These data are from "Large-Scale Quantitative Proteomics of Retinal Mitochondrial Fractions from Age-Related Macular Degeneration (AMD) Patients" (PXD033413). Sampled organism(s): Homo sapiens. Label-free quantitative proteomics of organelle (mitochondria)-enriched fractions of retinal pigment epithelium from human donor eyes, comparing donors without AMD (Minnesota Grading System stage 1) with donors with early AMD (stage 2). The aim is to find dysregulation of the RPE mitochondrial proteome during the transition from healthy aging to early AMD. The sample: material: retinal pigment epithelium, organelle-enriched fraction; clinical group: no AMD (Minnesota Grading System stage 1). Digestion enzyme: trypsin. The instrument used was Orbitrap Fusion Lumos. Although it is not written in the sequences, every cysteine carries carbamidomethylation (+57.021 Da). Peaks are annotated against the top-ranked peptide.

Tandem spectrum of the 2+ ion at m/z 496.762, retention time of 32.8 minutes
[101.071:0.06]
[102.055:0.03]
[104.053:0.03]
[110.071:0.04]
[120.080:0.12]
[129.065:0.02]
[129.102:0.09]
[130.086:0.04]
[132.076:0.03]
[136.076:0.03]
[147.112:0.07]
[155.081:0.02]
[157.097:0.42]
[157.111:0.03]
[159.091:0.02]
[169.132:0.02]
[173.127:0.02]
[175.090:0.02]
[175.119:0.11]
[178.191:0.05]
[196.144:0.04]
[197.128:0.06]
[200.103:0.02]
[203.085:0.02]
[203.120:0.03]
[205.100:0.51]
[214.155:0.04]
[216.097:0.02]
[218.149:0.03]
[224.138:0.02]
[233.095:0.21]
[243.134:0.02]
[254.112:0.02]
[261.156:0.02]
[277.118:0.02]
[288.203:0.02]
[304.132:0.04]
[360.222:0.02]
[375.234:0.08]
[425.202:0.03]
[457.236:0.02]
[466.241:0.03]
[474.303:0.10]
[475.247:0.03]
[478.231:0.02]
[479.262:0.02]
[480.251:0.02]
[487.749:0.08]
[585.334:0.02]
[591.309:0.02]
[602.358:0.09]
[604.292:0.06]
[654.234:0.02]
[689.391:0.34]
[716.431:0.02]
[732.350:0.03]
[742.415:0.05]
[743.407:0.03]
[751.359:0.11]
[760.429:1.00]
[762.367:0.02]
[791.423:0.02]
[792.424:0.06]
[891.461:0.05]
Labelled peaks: 175.12 y1+; 288.20 y2+; 375.23 y3+; 474.30 y4+; 602.36 y5+; 689.39 y6+; 760.43 y7+; 891.46 y8+; 233.10 b2+; 304.13 b3+; 585.33 y5-NH3+; 742.42 y7-H2O+; 743.41 y7-NH3+; 205.10 a2+; 175.09 internal MA-CO; 203.09 internal MA; 216.10 internal SQ; 101.07 imm. Q; 104.05 imm. M
ID: TMASQVSIR
Reliability: confident, 99%
Mods: none | Monoisotopic mass: 991.5121 Da | Bond coverage: 8 of 8 | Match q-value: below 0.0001 | Protein: Large ribosomal subunit protein mL45 (MRPL45, Q9BRJ2) | Precursor neutral mass: 991.509 Da